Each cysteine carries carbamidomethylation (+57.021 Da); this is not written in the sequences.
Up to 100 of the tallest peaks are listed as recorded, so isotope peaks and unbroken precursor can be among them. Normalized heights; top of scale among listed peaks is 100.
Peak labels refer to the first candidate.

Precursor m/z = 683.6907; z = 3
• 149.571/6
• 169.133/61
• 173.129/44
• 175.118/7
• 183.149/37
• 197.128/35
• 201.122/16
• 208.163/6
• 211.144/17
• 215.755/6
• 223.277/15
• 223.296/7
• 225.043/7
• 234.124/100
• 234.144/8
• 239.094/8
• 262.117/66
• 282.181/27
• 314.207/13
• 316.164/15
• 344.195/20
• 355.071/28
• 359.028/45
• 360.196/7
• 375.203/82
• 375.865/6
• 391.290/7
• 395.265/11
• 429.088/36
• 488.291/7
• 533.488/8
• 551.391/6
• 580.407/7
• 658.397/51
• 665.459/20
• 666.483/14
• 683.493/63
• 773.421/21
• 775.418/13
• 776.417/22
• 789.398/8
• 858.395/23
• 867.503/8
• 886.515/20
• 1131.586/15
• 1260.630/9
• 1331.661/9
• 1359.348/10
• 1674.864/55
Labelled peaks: 175.118 y1 +R, 360.196 y3 +AN, 488.291 y4 +K, 658.397 y6 +GI, 773.421 y7 +D, 886.515 y8 +I, 1131.586 y10 +NM, 1260.630 y11 +E, 1331.661 y12 +A, 789.398 y14++ +VF, 1674.864 y15 +P, 262.117 b2 +NF, 375.203 b3 +L, 234.124 a2, 169.133 PV-CO internal, 183.149 LP-CO internal, 197.128 PV internal, 211.144 LP internal, 344.195 PVF internal
Peptide matches: {"NFLPVFAENMIDGIKANR": "99%"}
Chemical formula: C92H145N25O26S | Calculated mass: 2048.0513 Da | Precursor mass error: -0.5 ppm | Cleavages seen: 12 of 17 | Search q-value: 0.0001 | From protein: Putative fumarate hydratase (fumC, A0A060HQS5)

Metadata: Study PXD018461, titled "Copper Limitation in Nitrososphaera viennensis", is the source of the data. Sample: Nitrososphaera viennensis EN76. The protein sample was treated with trypsin for digestion. For these measurements the instrument was Q Exactive Plus. Peaks come from MaxQuant's processed lists, in which most multiply charged fragments are given as 1+.